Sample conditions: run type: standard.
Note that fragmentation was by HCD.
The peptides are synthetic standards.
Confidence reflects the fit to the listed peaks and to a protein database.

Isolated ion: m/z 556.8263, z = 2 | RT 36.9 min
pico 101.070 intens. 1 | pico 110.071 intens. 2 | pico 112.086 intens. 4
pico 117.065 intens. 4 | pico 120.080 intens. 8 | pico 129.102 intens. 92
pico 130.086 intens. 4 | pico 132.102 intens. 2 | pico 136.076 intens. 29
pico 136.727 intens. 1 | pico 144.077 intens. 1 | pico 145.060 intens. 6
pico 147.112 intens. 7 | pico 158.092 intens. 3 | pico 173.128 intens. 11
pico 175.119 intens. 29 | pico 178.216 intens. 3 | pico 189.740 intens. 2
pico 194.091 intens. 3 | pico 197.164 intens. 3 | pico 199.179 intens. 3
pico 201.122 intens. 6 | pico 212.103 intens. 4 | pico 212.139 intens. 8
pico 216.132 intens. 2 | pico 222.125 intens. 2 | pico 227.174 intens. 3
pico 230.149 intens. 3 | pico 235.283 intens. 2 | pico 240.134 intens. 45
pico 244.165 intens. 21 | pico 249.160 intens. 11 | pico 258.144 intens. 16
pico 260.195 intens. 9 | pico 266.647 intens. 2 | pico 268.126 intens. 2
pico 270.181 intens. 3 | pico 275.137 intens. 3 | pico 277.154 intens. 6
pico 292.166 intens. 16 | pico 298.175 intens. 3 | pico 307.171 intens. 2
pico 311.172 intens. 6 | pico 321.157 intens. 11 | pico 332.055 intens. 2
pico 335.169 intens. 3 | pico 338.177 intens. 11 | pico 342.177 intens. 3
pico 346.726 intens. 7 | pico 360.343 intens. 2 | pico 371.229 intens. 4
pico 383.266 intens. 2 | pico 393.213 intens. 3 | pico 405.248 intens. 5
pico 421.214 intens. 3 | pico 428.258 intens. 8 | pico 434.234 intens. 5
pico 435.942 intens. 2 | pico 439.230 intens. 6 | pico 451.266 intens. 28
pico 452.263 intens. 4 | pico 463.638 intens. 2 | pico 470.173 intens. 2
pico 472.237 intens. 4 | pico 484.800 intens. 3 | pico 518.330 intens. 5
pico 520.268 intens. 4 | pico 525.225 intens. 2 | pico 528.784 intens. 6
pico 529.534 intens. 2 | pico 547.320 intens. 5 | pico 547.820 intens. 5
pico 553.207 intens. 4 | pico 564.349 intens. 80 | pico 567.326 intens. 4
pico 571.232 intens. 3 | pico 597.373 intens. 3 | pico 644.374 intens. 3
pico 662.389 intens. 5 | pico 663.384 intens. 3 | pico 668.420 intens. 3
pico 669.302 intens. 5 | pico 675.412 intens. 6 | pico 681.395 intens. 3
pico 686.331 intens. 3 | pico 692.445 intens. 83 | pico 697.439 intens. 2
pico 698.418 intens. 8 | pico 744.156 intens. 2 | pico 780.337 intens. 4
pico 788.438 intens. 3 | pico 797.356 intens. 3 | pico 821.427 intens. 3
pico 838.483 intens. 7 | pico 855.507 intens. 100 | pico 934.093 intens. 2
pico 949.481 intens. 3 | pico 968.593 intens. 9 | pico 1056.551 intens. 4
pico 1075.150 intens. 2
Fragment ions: 175.12: y1; 451.27: y3; 564.35: y4; 692.45: y5; 346.73: y5 2+; 855.51: y6; 428.26: y6 2+; 968.59: y7; 484.80: y7 2+; 145.06: b2; 258.14: b3; 662.39: b6; 158.09: y1-NH3; 321.16: y2-NH3; 434.23: y3-NH3; 547.32: y4-NH3; 675.41: y5-NH3; 838.48: y6-NH3; 240.13: b3-H2O; 644.37: b6-H2O; 117.07: a2; 230.15: a3; 547.82: prec-H2O 2+; 173.13: internal-SI-CO; 199.18: internal-LL-CO; 201.12: internal-SI; 227.17: internal-LL; 249.16: internal-IY-CO; 277.15: internal-IY; 292.17: internal-YK; 405.25: internal-IYK; 518.33: internal-IYKL; 112.09: immonium R-NH3; 136.08: immonium Y
Best hit: GSIYKLLYR, probability 99%
Formula: C53H85N13O13
Backbone bonds with an ion: 6 of 8